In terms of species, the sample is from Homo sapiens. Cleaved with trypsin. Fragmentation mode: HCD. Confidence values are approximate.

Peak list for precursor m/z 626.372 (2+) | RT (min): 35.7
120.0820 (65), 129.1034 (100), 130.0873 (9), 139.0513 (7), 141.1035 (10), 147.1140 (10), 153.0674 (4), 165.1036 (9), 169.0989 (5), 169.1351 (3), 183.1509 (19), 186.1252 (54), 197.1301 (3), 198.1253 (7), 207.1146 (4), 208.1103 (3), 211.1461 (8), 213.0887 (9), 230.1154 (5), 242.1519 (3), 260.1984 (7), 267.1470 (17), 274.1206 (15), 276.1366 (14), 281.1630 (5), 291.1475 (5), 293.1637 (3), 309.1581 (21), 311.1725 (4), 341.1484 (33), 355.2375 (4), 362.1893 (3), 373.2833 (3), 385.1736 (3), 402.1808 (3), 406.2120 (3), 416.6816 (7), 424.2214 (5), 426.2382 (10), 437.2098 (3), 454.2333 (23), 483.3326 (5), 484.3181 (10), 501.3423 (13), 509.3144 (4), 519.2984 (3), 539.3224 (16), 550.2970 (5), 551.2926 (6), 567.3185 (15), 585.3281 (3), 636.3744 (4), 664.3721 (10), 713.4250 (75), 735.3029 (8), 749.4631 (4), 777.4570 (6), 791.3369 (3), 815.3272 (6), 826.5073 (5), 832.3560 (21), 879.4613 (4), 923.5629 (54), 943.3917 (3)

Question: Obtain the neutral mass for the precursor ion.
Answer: Neutral mass: 1250.729 Da; formula: (m/z − 1.00728) × 2.

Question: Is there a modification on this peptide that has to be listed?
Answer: The answer is yes: acetylation on the N-terminus.

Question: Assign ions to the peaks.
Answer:
129.1034: y1-H2O
130.0873: y1-NH3
147.1140: y1
260.1984: y2
311.1725: b3-H2O
341.1484: internal PDQ
355.2375: internal QLL
373.2833: y3
426.2382: b4
454.2333: internal IPDQ
483.3326: y4-H2O
484.3181: y4-NH3
501.3423: y4
539.3224: b5
567.3185: internal PDQLL
636.3744: b6
664.3721: internal PIPDQL
713.4250: y6
826.5073: y7
879.4613: b8
923.5629: y8

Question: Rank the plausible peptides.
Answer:
1. (ac)-TGKPIPDQLLK (firm)

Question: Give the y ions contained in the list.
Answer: y1, y2, y3, y4, y6, y7 and y8.

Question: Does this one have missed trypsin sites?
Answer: Missed sites: 0.